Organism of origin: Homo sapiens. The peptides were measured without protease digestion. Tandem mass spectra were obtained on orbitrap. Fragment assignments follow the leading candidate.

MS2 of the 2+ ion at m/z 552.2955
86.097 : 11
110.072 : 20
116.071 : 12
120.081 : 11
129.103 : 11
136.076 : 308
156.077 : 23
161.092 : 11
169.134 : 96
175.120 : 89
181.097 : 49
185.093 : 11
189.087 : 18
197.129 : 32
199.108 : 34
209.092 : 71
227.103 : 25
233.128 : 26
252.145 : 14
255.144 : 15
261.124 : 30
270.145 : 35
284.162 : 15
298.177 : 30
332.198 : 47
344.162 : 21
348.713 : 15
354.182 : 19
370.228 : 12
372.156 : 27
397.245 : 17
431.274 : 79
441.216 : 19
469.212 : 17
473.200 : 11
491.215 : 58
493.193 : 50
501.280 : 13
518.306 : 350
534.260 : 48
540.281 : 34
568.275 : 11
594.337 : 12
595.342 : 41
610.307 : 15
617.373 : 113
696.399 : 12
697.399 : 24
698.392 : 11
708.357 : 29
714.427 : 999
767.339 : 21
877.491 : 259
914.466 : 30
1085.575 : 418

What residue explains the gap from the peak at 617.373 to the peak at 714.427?
gap=97.054; residue=proline (P); residue mass=97.053

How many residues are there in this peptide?
It contains 10 residues.

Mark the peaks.
imm. Y: 136.076
int. PV-CO: 169.134
y1: 175.120
int. PV: 197.129
a2: 199.108
b2-H2O: 209.092
b2: 227.103
int. PY-CO: 233.128
int. PY: 261.124
int. PVS: 284.162
y7-H2O^2+: 348.713
b3-H2O: 372.156
y4: 431.274
b4-H2O: 469.212
y5-NH3: 501.280
y5: 518.306
b5-H2O: 568.275
y6: 617.373
y7-NH3: 697.399
y7: 714.427
y8: 877.491

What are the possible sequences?
EPYPVSGAKR (99%)